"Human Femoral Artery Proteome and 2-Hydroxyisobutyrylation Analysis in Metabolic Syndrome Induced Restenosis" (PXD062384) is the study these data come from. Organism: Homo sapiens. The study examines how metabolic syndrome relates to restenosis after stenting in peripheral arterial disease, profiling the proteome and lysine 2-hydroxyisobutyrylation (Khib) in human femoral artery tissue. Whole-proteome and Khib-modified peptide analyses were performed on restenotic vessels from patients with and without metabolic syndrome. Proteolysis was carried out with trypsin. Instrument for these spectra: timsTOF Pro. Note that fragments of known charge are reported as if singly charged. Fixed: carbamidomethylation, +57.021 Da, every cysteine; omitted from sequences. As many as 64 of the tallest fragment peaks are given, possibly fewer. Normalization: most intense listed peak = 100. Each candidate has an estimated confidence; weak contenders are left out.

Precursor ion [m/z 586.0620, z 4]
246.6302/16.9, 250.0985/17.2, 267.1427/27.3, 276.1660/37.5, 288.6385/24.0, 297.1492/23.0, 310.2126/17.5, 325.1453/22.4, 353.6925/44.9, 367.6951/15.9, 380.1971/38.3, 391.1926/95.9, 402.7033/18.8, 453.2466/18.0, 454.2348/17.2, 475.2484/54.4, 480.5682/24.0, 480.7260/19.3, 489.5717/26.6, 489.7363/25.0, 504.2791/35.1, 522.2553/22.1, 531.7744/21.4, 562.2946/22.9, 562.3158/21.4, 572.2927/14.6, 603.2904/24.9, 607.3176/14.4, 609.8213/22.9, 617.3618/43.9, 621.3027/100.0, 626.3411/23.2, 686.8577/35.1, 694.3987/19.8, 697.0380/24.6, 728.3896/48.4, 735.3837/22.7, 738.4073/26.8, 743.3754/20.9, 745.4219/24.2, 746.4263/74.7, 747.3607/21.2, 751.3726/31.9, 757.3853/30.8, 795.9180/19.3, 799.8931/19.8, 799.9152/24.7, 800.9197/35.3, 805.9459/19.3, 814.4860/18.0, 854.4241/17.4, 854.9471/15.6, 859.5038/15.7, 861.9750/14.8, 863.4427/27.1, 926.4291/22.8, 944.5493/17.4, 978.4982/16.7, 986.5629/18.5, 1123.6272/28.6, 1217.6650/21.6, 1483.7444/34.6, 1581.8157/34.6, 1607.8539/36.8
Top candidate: PGVHETLNEIQHQLQLLDTR, probability 0.99
Mods: none; Monoisotopic mass: 2340.2186 Da; Intensity explained: 39%; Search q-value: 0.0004; Organism: Homo sapiens; Precursor neutral mass: 2340.219 Da; Residues whose order the peaks leave open: P1-T6, N8-I10, T19-R20
Peak identities: 276.17 -> y2 | 367.70 -> b7^2+ | 391.19 -> y3 | 480.73 -> b9-NH3^2+ | 504.28 -> y4 | 562.32 -> y9^2+ | 603.29 -> b6-H2O | 609.82 -> b11^2+ | 617.36 -> y5 | 621.30 -> b6 | 626.34 -> y10^2+ | 728.39 -> y6-NH3 | 738.41 -> y12-H2O^2+ | 745.42 -> y6 | 795.92 -> y13-NH3^2+ | 854.42 -> b15-NH3^2+ | 986.56 -> y8 | 1123.63 -> y9 | 1483.74 -> b13 | 1607.85 -> y13